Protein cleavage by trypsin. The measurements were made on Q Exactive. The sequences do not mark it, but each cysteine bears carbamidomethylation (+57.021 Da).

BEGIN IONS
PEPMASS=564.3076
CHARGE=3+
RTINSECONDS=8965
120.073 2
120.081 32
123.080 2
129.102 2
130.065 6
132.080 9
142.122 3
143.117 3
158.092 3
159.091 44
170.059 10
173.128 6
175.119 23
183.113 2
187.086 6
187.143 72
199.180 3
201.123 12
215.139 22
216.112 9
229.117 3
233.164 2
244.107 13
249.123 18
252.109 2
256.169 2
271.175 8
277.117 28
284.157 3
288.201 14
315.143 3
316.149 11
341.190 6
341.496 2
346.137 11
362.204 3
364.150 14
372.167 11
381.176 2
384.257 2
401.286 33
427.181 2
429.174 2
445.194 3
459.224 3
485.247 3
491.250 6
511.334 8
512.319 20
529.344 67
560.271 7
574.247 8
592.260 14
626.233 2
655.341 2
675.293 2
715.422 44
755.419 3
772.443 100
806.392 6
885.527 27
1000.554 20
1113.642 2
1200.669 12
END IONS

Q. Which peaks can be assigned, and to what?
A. 175.119 y1; 288.201 y2; 401.286 y3; 529.344 y4; 715.422 y5; 772.443 y6; 885.527 y7; 1000.554 y8; 1113.642 y9; 1200.669 y10; 215.139 b2; 362.204 b3; 491.250 b4; 806.392 b7; 158.092 y1-NH3; 271.175 y2-NH3; 384.257 y3-NH3; 511.334 y4-H2O; 512.319 y4-NH3; 755.419 y6-NH3; 560.271 b5-H2O; 187.143 a2; 173.128 internal-SL-CO; 183.113 internal-SL-H2O; 201.123 internal-SL; 216.112 internal-GW-CO; 229.117 internal-LD; 244.107 internal-GW; 249.123 internal-FE-CO; 277.117 internal-FE; 315.143 internal-WQ; 316.149 internal-SLD; 346.137 internal-FES-H2O; 364.150 internal-FES; 372.167 internal-GWQ; 445.194 internal-ESLD; 485.247 internal-IGWQ; 120.081 imm. F; 159.091 imm. W

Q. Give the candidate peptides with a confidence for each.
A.
#1 TIFESLDIGWQLLR - 99%

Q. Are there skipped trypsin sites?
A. It has none.

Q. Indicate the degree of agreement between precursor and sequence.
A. theoretical_mz=564.3103; error=-4.7 ppm.